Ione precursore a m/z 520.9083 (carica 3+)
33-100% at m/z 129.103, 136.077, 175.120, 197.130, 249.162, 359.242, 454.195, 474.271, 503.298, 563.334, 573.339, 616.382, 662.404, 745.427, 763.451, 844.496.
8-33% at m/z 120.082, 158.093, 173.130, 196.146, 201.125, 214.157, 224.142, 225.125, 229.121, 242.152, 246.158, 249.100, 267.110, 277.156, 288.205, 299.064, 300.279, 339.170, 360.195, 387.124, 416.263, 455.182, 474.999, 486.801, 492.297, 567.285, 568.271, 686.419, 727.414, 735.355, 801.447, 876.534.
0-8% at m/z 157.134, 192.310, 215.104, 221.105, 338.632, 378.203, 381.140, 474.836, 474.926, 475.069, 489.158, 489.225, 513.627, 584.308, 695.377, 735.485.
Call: EHQALQDLVDLAR, carrying an iron(III) ion in place of three protons (+52.911 Da) at an undetermined site
Confidence: 0.90
Species: Homo sapiens
Measured neutral mass: 1559.703 Da
Peak identities:
158.093 → y1-17
175.120 → y1
246.158 → y2
359.242 → y3
474.271 → y4
573.339 → y5
686.419 → y6
801.447 → y7

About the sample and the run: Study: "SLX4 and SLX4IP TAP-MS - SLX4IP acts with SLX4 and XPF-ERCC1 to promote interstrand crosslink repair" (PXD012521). The sample under study is from Homo sapiens. Streptavidin then S-protein bead tandem affinity purification from HEK293T lysates; SDS-PAGE, in-gel trypsin digestion; nanoLC (Reprosil C18, 75-min gradient) on Q Exactive Plus, data-dependent MS/MS. Digest: trypsin. MS2 fragmentation method: HCD.